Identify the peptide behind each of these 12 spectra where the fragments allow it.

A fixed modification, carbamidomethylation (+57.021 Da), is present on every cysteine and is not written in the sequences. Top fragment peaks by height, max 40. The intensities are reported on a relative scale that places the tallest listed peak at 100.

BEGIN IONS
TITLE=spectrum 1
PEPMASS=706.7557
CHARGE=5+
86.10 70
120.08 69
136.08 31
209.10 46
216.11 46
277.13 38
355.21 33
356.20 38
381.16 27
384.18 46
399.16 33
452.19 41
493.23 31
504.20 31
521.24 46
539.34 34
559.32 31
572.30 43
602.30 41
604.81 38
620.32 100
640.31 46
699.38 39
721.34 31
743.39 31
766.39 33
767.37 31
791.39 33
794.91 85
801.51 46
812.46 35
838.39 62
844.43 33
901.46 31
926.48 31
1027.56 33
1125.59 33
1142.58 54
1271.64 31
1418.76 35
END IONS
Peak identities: 355.21 y3 | 539.34 y5 | 699.38 y6 | 812.46 y7 | 926.48 y8 | 1027.56 y9 | 1142.58 y10 | 1271.64 y11 | 766.39 y13^2 | 794.91 y14^2 | 844.43 y15^2 | 521.24 b5 | 620.32 b6 | 838.39 b8 | 504.20 b5-NH3 | 602.30 b6-H2O | 86.10 Imm-L/I | 120.08 Imm-F
Proposed peptides:
1. FQSSAVM[Oxidation]ALQEASEAYLVGLFEDTNLCAIHAK (0.90)

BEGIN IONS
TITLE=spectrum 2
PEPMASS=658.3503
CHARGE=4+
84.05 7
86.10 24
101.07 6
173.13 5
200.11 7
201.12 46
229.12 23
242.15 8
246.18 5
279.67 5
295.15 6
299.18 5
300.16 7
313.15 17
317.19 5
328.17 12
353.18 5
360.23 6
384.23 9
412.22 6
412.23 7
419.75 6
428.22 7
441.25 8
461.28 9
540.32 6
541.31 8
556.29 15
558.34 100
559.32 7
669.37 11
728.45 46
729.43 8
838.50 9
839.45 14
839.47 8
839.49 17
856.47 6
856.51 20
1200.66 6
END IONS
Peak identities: 246.18 y2 | 360.23 y3 | 461.28 y4 | 558.34 y5 | 279.67 y5^2 | 728.45 y7 | 856.51 y8 | 1200.66 y12 | 229.12 b2 | 300.16 b3 | 428.22 b4 | 556.29 b5 | 669.37 b6 | 540.32 y5-H2O | 541.31 y5-NH3 | 838.50 y8-H2O | 839.47 y8-NH3 | 419.75 y8-H2O^2 | 201.12 a2 | 295.15 int PTN-H2O | 313.15 int PTN | 328.17 int AQQ | 441.25 int IAQQ | 84.05 Imm-Q-NH3 | 86.10 Imm-L/I | 101.07 Imm-Q
Proposed peptides:
1. DIAQQLQATCTSLGSSIQGLPTNVK (0.90)

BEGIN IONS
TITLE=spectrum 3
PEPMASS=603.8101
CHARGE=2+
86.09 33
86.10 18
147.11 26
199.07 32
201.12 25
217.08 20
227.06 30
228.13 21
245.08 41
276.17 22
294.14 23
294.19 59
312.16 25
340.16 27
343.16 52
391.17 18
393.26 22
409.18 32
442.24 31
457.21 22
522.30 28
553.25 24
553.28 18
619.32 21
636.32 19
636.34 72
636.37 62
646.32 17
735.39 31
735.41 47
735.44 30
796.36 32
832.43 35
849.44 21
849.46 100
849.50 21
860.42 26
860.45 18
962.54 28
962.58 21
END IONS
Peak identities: 147.11 y1 | 294.19 y2 | 393.26 y3 | 522.30 y4 | 636.34 y5 | 735.41 y6 | 849.44 y7 | 962.54 y8 | 245.08 b2 | 619.32 y5-NH3 | 832.43 y7-NH3 | 227.06 b2-H2O | 340.16 b3-H2O | 553.25 b5-H2O | 796.36 b7-H2O | 217.08 a2 | 457.21 int NVNE | 86.10 Imm-L/I
Proposed peptides:
1. EDLNVNEVFK (0.99)

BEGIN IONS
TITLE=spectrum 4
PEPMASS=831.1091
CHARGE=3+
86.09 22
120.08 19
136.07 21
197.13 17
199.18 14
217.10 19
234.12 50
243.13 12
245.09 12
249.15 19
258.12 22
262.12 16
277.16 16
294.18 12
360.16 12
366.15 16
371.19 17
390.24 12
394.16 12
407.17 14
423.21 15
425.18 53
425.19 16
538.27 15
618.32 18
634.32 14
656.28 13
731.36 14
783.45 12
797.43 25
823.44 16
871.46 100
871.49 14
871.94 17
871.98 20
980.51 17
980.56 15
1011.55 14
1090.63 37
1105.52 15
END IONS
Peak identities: 731.36 y6 | 871.46 y15^2 | 262.12 b2 | 538.27 b4 | 245.09 b2-NH3 | 407.17 b3-H2O | 234.12 a2 | 197.13 int VP | 277.16 int YI | 294.18 int VPP
Proposed peptides:
1. NFYIIVPPLTLNFVEHSISCK (0.90)

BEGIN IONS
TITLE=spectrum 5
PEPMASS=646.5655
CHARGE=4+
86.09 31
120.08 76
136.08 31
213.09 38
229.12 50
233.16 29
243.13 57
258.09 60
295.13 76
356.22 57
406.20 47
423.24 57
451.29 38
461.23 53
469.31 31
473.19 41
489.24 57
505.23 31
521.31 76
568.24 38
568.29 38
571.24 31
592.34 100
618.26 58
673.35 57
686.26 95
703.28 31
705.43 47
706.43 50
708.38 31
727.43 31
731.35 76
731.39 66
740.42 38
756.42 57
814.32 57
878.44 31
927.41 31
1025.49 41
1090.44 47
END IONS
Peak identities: 295.13 y2 | 1025.49 y8 | 243.13 b2 | 356.22 b3 | 469.31 b4 | 451.29 b4-H2O | 731.35 int PDYLEL | 86.09 Imm-L/I | 120.08 Imm-F | 136.08 Imm-Y
Proposed peptides:
1. ELLLYPCGQQDQLPDYLELFE (0.90)

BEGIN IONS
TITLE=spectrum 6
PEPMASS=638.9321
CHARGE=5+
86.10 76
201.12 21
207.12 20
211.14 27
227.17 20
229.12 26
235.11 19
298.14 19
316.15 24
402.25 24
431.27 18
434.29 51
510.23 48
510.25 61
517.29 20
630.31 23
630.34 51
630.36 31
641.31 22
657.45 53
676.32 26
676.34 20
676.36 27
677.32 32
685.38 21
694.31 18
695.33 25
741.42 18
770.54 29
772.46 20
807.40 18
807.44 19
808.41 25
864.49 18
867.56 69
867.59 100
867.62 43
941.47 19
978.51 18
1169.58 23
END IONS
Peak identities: 402.25 y3 | 630.34 y5 | 685.38 y11^2 | 978.51 y16^2 | 510.23 b5 | 694.31 b7 | 807.40 b8 | 676.32 b7-H2O | 298.14 int LDS-H2O | 316.15 int LDS | 86.10 Imm-L/I
Proposed peptides:
1. HAVSDPSILDSLDLNEDEREVLINNINR (0.90)

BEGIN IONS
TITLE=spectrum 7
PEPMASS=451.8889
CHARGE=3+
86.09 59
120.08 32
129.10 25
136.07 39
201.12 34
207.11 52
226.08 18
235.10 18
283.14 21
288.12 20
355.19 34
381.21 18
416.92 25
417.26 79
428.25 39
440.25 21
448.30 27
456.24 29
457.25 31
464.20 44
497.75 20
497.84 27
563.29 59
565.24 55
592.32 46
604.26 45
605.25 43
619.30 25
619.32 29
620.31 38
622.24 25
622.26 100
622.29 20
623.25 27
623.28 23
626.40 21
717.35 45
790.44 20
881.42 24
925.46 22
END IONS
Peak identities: 464.20 y3 | 565.24 y4 | 622.26 y5 | 456.24 b5 | 619.30 b6 | 604.26 y5-H2O | 605.25 y5-NH3 | 428.25 a5
Proposed peptides:
1. TPSGLYLGTCER (0.90)

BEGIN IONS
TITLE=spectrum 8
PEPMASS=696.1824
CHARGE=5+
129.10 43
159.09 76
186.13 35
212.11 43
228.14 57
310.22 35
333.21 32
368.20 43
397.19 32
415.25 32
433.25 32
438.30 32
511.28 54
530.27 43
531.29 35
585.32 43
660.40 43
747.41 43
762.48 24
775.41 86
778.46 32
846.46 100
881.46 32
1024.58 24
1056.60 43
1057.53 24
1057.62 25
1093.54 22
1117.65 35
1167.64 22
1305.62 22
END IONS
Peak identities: 433.25 y4 | 846.46 y7 | 1056.60 y9 | 368.20 b4 | 1117.65 b11 | 129.10 y1-H2O | 212.11 int GGP | 530.27 int PFGID | 159.09 Imm-W
Proposed peptides:
1. GNPVLQLNPALPGVFGGPYPFGIDPIWNIATNK (0.60)
2. another sequence or form (0.40)

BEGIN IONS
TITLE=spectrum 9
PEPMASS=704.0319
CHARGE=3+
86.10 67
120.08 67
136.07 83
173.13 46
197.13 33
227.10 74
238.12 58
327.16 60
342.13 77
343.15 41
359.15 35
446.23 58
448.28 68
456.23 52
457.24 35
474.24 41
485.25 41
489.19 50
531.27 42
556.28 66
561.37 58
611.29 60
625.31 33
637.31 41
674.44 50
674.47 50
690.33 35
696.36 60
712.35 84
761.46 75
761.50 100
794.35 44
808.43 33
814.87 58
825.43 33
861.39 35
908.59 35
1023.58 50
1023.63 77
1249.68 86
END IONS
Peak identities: 448.28 y4 | 561.37 y5 | 1023.58 y9 | 1249.68 y11 | 485.25 b4 | 556.28 b5 | 625.31 b6-H2O | 197.13 a2 | 342.13 int PED | 474.24 int PASAF | 86.10 Imm-L/I | 120.08 Imm-F
Proposed peptides:
1. [Gln->pyro-Glu]-QLYPASAFPEDFSILTTVK (0.90)

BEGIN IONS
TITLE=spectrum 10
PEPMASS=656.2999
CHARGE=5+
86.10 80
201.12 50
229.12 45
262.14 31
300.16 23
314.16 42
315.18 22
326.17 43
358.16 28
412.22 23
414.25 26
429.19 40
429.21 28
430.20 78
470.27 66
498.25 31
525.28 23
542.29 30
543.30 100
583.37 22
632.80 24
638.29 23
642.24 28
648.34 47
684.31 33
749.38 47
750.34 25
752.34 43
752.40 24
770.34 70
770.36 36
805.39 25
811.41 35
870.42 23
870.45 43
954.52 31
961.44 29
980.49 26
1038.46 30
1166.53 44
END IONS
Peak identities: 648.34 y6 | 749.38 y7 | 632.80 y12^2 | 412.22 b4 | 770.34 b7 | 980.49 b9 | 1166.53 b11 | 201.12 y2-NH3 | 543.30 y5-H2O | 961.44 y9-H2O | 638.29 b6-NH3 | 752.34 b7-H2O | 326.17 int DPI | 642.24 int PADDQD | 86.10 Imm-L/I
Proposed peptides:
1. KPADDQDPIDALSGDLDSCPSTTETSQNTAK (0.60)
2. another sequence or form (0.40)

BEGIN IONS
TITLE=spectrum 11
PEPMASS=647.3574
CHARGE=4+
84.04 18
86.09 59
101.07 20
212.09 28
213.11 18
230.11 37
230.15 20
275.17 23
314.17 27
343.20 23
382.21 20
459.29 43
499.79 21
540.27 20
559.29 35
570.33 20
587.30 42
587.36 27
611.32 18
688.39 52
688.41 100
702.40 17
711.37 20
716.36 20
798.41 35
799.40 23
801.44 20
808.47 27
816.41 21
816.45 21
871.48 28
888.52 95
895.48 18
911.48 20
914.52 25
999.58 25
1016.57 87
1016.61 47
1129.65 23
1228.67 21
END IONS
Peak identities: 275.17 y2 | 459.29 y4 | 688.41 y6 | 888.52 y8 | 1016.57 y9 | 1129.65 y10 | 230.15 b2 | 587.30 b5 | 816.41 b8 | 570.33 y5-NH3 | 871.48 y8-NH3 | 499.79 y9-H2O^2 | 798.41 b8-H2O | 799.40 b8-NH3 | 911.48 b9-H2O | 314.17 int LEA | 86.09 Imm-L/I
Proposed peptides:
1. TKEEVAGTLEAVQTIQSITQALQK (0.90)

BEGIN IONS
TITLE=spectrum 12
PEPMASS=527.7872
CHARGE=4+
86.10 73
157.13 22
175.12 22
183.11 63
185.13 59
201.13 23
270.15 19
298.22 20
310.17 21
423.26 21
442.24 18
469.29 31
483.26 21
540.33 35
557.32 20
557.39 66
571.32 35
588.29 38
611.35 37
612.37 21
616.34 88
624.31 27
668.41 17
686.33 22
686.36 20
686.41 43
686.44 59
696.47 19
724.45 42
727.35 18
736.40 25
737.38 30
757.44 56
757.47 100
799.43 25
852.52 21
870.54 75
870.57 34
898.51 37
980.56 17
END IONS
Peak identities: 616.34 y6 | 469.29 b4 | 540.33 b5 | 611.35 b6 | 724.45 b7 | 852.52 b8 | 980.56 b9 | 201.13 y2-NH3 | 727.35 y7-NH3 | 86.10 Imm-L/I
Proposed peptides:
1. RALQAAIQQLAEAQPEATAK (0.90)

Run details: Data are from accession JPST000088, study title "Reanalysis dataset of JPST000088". Origin (species): Homo sapiens. The proteins underwent trypsin digestion. Mass spectrometer used: TripleTOF 5600.